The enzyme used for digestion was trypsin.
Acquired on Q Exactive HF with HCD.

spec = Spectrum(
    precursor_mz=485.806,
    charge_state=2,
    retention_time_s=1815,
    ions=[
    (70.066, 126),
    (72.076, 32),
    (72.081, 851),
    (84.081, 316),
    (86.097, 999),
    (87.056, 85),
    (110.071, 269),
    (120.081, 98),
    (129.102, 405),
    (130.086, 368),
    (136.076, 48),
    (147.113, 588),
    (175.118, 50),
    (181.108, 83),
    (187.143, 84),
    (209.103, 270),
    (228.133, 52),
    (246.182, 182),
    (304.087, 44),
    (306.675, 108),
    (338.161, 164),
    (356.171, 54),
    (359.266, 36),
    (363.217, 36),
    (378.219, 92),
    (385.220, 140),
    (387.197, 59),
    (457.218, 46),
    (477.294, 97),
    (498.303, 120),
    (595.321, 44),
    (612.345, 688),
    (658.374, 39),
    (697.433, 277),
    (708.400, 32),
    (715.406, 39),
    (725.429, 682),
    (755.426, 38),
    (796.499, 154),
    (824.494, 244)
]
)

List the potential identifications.
RVEINLVK (near certain, 99%)

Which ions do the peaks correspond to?
imm V (72.08), imm K-17 (84.08), imm L/I (86.10), imm N (87.06), y(1)-18 (129.10), y(1)-17 (130.09), y(1) (147.11), IN internal (228.13), y(2) (246.18), b(5)^2 (306.68), y(3) (359.27), b(6)^2 (363.22), b(3) (385.22), precursor-17^2 (477.29), b(4) (498.30), b(5)-17 (595.32), b(5) (612.35), y(6)-18 (697.43), b(6)-17 (708.40), b(6) (725.43), y(7)-18 (796.50), b(7) (824.49)

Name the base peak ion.
The peak at m/z 86.097 is imm L/I: the immonium ion of leucine or isoleucine.

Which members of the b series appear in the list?
b3, b4, b5, b6 and b7.